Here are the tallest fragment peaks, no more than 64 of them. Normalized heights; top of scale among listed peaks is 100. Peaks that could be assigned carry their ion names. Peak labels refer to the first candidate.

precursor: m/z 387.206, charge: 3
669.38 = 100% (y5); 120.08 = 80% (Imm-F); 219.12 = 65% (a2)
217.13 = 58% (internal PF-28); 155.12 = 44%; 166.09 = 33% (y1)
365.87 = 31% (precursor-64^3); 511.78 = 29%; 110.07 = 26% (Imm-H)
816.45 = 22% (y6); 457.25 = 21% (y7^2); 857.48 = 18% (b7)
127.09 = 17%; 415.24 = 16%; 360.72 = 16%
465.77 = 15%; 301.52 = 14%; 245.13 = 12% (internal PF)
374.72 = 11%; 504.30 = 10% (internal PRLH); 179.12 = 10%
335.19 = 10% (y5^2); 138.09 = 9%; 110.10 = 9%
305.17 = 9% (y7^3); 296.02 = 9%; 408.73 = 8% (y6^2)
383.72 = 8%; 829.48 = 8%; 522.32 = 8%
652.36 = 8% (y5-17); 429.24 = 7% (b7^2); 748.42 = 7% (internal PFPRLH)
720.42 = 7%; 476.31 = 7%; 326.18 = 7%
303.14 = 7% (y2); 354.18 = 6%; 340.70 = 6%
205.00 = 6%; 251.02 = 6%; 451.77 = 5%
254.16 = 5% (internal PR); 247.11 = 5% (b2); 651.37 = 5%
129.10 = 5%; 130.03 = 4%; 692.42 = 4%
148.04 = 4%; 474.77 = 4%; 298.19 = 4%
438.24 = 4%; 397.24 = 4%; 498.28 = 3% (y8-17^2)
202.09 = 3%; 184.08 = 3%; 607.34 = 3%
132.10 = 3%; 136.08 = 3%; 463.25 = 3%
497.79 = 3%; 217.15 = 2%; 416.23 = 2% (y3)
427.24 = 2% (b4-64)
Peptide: M[+15.9949]VPFPRLHF
Posterior probability: 99%
Mods: oxidation on M1; Chemical formula: C56H82N14O11S; Calculated mass: 1158.6008 Da; Share of listed intensity explained: 62%; Backbone bonds with an ion: 6 of 8; Observed mass: 1158.596 Da

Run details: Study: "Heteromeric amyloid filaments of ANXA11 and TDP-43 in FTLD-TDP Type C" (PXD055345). Sample from Homo sapiens. Experimental condition: material: prefrontal cortex, sarkosyl-insoluble filament extract; clinical group: FTLD-TDP type C; extract: sarkosyl-insoluble, chymotrypsin digest; fraction: 4. The proteins underwent chymotrypsin digestion. Recorded with HCD fragmentation (instrument: Q Exactive Plus).